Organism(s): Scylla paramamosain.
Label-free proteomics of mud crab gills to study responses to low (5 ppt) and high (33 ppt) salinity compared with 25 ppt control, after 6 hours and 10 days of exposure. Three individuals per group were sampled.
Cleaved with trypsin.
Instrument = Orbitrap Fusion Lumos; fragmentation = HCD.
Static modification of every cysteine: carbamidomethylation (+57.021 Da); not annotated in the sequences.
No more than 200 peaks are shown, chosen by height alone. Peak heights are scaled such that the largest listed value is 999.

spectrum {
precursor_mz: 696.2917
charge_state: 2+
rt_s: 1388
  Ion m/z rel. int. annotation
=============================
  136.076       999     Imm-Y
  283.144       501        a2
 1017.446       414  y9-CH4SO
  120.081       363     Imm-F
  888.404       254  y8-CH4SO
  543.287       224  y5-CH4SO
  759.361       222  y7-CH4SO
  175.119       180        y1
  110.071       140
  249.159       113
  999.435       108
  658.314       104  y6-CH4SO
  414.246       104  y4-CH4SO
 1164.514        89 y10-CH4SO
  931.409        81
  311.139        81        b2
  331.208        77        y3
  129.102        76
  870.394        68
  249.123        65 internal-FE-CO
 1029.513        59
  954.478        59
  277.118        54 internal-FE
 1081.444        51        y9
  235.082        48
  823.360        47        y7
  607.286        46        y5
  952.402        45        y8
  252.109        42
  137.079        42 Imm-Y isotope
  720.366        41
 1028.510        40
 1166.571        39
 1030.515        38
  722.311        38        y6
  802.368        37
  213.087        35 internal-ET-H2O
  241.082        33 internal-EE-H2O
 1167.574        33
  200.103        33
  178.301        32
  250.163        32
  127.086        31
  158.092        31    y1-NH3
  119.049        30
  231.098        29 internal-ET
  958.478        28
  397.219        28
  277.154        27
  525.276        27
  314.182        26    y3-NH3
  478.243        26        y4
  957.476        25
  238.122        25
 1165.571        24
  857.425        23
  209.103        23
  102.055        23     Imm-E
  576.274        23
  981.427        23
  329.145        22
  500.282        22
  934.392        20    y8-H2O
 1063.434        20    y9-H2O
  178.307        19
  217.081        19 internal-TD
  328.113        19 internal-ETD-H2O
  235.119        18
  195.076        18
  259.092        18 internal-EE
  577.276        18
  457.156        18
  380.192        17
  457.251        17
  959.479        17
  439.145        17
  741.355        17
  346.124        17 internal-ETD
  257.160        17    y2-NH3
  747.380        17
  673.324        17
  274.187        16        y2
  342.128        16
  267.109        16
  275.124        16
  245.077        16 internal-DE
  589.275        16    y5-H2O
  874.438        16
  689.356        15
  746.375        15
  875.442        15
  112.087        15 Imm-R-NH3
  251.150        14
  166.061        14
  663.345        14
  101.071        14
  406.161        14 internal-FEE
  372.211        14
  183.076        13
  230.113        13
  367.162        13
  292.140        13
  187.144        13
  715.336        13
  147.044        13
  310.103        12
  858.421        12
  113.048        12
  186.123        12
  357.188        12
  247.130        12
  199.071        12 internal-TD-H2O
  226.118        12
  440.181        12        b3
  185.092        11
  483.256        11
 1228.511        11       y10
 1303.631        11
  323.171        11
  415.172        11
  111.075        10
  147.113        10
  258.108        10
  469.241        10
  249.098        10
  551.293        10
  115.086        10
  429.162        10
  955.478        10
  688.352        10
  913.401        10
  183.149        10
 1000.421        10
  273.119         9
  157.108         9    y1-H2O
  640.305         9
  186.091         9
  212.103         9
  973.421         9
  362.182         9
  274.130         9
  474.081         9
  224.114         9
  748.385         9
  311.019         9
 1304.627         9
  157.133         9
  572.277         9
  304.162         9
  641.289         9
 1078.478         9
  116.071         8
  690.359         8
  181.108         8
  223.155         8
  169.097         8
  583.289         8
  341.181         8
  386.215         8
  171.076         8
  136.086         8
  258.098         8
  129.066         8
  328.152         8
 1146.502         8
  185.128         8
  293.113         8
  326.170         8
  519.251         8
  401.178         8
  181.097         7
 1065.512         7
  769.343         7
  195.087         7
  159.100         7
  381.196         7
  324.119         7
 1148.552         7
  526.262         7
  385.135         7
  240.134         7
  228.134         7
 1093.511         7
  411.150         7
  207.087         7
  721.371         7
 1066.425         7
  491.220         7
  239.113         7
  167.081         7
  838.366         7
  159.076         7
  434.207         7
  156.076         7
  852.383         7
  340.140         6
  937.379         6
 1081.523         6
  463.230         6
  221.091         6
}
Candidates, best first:
* YFEETDEM[Oxidation]GVR (near certain)
Mods: oxidation on M8 | Bonds covered: 10 of 10 | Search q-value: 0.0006 | Protein's organism: Scylla paramamosain | Measured neutral mass: 1390.569 Da | Order not shown by the fragments: none